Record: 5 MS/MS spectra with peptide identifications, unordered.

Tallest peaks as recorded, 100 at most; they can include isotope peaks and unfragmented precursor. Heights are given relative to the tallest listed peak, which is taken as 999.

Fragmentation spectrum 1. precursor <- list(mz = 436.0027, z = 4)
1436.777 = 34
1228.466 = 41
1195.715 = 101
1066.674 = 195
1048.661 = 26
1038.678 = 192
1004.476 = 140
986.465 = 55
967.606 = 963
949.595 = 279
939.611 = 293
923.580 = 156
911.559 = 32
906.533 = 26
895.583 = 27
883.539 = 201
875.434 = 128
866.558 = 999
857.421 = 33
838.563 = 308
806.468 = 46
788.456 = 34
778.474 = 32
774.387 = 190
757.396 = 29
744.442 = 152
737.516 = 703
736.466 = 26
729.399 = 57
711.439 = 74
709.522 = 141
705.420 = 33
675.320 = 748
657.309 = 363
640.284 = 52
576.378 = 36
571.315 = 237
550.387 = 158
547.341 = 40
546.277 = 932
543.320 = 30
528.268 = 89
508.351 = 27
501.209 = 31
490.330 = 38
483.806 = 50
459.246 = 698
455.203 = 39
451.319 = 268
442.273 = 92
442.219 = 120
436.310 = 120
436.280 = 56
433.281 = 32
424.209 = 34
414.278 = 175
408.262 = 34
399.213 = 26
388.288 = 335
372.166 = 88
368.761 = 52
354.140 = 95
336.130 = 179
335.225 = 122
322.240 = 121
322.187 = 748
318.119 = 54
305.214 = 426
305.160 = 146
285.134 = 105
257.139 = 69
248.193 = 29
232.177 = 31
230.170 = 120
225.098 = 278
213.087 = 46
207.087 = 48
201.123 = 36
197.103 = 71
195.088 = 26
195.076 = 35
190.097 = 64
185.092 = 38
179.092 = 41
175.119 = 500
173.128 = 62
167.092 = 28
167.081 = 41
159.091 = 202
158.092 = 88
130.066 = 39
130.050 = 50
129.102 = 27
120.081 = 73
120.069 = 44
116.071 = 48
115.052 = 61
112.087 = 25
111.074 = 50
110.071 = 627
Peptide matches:
  [+304.2071]-K[+304.2071]ETVESHFR | firm
Chemical formula: C65[13C]14H127N17[15N]4O22
Protein's organism: Mus musculus
Ion assignments: 175.119 [y(1)], 322.187 [y(2)], 459.246 [y(3)], 546.277 [y(4)], 675.320 [y(5)], 774.387 [y(6)], 875.434 [y(7)], 1004.476 [y(8)], 737.516 [b(1)], 866.558 [b(2)], 967.606 [b(3)], 1066.674 [b(4)], 1195.715 [b(5)], 158.092 [y(1)-NH3], 305.160 [y(2)-NH3], 442.219 [y(3)-NH3], 528.268 [y(4)-H2O], 657.309 [y(5)-H2O], 857.421 [y(7)-H2O], 986.465 [y(8)-H2O], 949.595 [b(3)-H2O], 1048.661 [b(4)-H2O], 709.522 [a(1)], 838.563 [a(2)], 939.611 [a(3)], 1038.678 [a(4)], 173.128 [TV-CO internal], 197.103 [SH-CO internal], 201.123 [TV internal], 207.087 [SH-H2O internal], 225.098 [SH internal], 257.139 [HF-CO internal], 285.134 [HF internal], 336.130 [ESH-H2O internal], 354.140 [ESH internal], 372.166 [SHF internal], 501.209 [ESHF internal], 110.071 [H immonium], 112.087 [R-NH3 immonium], 120.081 [F immonium], 305.214 [intact tag], 111.074 [H immonium isotope]

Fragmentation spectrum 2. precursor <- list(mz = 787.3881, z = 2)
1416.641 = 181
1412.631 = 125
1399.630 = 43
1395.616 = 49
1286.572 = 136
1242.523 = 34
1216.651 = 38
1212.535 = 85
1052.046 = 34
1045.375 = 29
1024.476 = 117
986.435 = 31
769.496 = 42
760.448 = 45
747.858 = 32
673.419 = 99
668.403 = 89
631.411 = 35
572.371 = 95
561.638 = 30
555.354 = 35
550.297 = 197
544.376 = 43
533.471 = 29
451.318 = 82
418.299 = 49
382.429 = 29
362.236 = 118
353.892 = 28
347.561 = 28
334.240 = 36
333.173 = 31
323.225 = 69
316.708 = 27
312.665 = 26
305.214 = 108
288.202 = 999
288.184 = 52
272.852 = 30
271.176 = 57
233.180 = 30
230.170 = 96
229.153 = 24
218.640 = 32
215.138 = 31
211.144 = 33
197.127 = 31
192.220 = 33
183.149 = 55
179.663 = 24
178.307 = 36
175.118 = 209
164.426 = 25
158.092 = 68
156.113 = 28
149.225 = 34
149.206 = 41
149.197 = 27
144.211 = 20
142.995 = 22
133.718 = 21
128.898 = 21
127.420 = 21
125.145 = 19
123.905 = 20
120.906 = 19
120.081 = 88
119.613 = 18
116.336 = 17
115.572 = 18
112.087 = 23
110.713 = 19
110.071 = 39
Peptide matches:
  [+304.2071]-GPLTSC[+45.9877]DFDLR | good
Protein's organism: Mus musculus
Ion assignments: 175.118 [y(1)], 288.202 [y(2)], 550.297 [y(4)], 1212.535 [y(10)], 362.236 [b(1)], 572.371 [b(3)], 673.419 [b(4)], 760.448 [b(5)], 1024.476 [b(7)], 1286.572 [b(9)], 158.092 [y(1)-NH3], 271.176 [y(2)-NH3], 334.240 [a(1)], 544.376 [a(3)], 183.149 [PL-CO internal], 197.127 [LT-H2O internal], 211.144 [PL internal], 215.138 [LT internal], 112.087 [R-NH3 immonium], 120.081 [F immonium], 305.214 [intact tag]

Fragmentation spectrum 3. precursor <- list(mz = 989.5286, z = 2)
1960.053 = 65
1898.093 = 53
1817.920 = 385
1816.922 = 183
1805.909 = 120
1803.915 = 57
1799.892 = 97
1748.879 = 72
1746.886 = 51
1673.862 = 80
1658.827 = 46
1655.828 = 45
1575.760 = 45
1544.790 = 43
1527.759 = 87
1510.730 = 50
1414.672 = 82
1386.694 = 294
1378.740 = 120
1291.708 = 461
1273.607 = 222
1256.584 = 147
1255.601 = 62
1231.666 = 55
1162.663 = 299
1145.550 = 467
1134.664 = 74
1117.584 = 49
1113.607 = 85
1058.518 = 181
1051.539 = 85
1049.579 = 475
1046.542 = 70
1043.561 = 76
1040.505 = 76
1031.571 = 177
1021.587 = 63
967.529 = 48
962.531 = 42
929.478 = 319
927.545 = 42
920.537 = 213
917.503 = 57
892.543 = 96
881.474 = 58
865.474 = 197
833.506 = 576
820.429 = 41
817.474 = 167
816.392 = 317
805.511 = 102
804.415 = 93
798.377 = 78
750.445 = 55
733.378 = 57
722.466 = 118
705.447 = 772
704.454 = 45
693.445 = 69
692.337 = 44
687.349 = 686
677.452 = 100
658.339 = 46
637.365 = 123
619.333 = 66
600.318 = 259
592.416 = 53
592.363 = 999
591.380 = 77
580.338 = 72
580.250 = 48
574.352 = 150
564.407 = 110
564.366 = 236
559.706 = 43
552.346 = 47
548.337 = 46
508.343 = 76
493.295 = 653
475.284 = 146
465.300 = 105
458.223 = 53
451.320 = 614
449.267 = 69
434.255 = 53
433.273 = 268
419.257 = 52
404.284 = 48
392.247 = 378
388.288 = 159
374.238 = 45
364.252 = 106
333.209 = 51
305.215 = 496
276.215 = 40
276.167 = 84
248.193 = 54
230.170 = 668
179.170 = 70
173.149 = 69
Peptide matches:
  [+304.2071]-STVLQSELESC[+45.9877]K[+304.2071] | good
Protein's organism: Mus musculus
Ion assignments: 451.320 [y(1)], 600.318 [y(2)], 687.349 [y(3)], 816.392 [y(4)], 929.478 [y(5)], 1058.518 [y(6)], 1145.550 [y(7)], 1273.607 [y(8)], 1386.694 [y(9)], 392.247 [b(1)], 493.295 [b(2)], 592.363 [b(3)], 705.447 [b(4)], 833.506 [b(5)], 920.537 [b(6)], 1049.579 [b(7)], 1162.663 [b(8)], 1291.708 [b(9)], 1378.740 [b(10)], 798.377 [y(4)-H2O], 1040.505 [y(6)-H2O], 1255.601 [y(8)-H2O], 1256.584 [y(8)-NH3], 475.284 [b(2)-H2O], 574.352 [b(3)-H2O], 1031.571 [b(7)-H2O], 364.252 [a(1)], 465.300 [a(2)], 564.366 [a(3)], 677.452 [a(4)], 805.511 [a(5)], 892.543 [a(6)], 1021.587 [a(7)], 1134.664 [a(8)], 458.223 [LQSE internal], 305.215 [intact tag]

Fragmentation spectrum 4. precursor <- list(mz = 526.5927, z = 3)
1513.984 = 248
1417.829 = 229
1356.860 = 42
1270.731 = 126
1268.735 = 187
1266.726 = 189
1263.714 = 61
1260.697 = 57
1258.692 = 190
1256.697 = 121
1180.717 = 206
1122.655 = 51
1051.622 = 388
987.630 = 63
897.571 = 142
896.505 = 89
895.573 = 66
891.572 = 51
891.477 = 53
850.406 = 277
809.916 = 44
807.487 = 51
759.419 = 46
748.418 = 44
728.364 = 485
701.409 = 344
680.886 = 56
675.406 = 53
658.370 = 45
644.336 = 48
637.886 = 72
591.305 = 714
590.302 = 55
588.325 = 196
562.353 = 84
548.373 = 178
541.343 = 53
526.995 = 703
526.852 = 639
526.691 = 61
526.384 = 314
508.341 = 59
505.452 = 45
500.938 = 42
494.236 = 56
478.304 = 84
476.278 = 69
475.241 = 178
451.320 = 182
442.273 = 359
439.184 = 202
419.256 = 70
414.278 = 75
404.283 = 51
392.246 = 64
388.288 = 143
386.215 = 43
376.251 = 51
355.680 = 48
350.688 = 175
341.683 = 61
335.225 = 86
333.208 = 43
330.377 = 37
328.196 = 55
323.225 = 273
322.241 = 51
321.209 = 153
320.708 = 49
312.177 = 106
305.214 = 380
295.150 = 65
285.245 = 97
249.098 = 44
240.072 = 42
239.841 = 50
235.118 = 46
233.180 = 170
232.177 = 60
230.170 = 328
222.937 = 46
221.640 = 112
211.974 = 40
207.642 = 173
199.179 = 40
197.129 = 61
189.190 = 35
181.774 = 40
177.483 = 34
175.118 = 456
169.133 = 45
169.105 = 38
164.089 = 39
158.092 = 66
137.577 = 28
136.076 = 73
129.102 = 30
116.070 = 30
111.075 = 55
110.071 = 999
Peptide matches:
  [+304.2071]-NGDHC[+45.9877]LLYHR | good
Protein's organism: Mus musculus
Ion assignments: 175.118 [y(1)], 312.177 [y(2)], 475.241 [y(3)], 588.325 [y(4)], 701.409 [y(5)], 850.406 [y(6)], 494.236 [y(7)^2], 419.256 [b(1)], 476.278 [b(2)], 591.305 [b(3)], 728.364 [b(4)], 439.184 [b(5)^2], 158.092 [y(1)-NH3], 295.150 [y(2)-NH3], 355.680 [b(4)-H2O^2], 110.071 [H immonium], 136.076 [Y immonium], 305.214 [intact tag], 111.075 [H immonium isotope]

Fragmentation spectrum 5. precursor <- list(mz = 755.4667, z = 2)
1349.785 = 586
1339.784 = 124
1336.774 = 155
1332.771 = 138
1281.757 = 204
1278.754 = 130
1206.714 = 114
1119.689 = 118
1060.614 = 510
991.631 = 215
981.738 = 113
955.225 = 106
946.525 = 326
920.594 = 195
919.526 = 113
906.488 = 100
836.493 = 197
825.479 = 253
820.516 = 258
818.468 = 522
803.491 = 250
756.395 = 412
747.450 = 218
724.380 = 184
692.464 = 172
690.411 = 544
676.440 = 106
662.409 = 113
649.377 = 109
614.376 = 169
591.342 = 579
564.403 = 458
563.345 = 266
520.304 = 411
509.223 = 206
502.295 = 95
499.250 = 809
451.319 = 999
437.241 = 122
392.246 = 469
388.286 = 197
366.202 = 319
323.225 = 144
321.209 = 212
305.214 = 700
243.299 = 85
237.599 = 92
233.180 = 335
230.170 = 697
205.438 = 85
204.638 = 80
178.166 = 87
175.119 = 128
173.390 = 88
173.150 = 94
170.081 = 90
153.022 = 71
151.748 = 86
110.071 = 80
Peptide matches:
  [+304.2071]-SQAVQQLK[+304.2071] | firm
Chemical formula: C54[13C]14H118N14[15N]4O19
Protein's organism: Mus musculus
Ion assignments: 451.319 [y(1)], 564.403 [y(2)], 692.464 [y(3)], 820.516 [y(4)], 392.246 [b(1)], 520.304 [b(2)], 591.342 [b(3)], 690.411 [b(4)], 818.468 [b(5)], 946.525 [b(6)], 803.491 [y(4)-NH3], 502.295 [b(2)-H2O], 563.345 [a(3)], 305.214 [intact tag]

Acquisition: This sample is of Mus musculus origin. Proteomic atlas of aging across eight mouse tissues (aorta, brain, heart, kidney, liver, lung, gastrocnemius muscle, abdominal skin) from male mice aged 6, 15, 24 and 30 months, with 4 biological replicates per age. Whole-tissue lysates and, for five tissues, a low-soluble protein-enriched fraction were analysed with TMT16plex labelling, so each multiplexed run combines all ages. Digestion protease: trypsin. The instrument was Orbitrap Fusion Lumos.